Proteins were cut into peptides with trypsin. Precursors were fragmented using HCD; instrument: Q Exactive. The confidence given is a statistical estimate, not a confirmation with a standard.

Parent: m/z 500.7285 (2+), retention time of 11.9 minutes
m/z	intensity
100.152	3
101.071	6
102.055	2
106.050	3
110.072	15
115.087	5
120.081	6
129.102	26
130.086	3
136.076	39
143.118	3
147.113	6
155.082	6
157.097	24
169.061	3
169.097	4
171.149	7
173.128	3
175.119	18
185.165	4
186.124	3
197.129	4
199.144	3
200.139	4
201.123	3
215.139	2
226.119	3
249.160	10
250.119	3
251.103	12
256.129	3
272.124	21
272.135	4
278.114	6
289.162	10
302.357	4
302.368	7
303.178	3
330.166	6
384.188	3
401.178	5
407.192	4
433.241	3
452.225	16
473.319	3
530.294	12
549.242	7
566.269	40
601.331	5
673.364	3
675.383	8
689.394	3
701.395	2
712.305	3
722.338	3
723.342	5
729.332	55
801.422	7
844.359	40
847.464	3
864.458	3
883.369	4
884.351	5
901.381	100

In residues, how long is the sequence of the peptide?
The peptide is 8 residues long.

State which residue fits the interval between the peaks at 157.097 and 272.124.
With a residue mass of 115.027, aspartate (D) matches the gap of 115.027.

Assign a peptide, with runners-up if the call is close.
VGDYNYNR
ID confidence: 0.99
Not ruled out: none in contention

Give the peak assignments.
| m/z | ion |
|---|---|
| 175.12 | y1 |
| 289.16 | y2 |
| 452.23 | y3 |
| 566.27 | y4 |
| 729.33 | y5 |
| 844.36 | y6 |
| 901.38 | y7 |
| 157.10 | b2 |
| 272.12 | b3 |
| 272.14 | y2-NH3 |
| 549.24 | y4-NH3 |
| 883.37 | y7-H2O |
| 884.35 | y7-NH3 |
| 129.10 | a2 |
| 250.12 | int(YN-CO) |
| 278.11 | int(YN) |
| 136.08 | immonium Y |

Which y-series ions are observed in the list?
y1, y2, y3, y4, y5, y6 and y7.